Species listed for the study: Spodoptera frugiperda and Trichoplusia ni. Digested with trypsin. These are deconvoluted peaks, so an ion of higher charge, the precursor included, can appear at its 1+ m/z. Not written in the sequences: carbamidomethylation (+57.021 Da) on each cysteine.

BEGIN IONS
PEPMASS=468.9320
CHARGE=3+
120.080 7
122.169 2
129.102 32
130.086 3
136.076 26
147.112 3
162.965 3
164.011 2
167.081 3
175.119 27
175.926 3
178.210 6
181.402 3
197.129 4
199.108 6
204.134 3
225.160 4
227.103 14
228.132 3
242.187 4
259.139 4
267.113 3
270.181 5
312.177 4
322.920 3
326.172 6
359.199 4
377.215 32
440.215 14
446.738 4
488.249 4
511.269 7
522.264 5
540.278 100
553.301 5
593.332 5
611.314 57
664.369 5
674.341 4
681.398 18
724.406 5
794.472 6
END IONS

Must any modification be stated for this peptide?
Nope.

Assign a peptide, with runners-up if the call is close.
LKPEVNLAYTTR (confident, 98%)

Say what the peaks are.
175.119 (y1); 377.215 (y3); 540.278 (y4); 611.314 (y5); 724.406 (y6); 242.187 (b2); 681.398 (b6); 794.472 (b7); 259.139 (y2-NH3); 359.199 (y3-H2O); 522.264 (y4-H2O); 225.160 (b2-NH3); 664.369 (b6-NH3); 199.108 (internal PE-CO); 227.103 (internal PE); 326.172 (internal PEV); 440.215 (internal PEVN); 553.301 (internal PEVNL); 136.076 (imm Y)

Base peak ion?
The peak at m/z 540.278 is the ion y4, which here means the last 4 residues (YTTR), charge 1+.

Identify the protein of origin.
Dynactin subunit 2 (LOC118269162, A0A2H1W8L2, Spodoptera frugiperda), residues 183 to 194 (shared; other genes: 1).

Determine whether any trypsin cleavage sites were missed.
None present.

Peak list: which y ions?
y1, y3, y4, y5 and y6.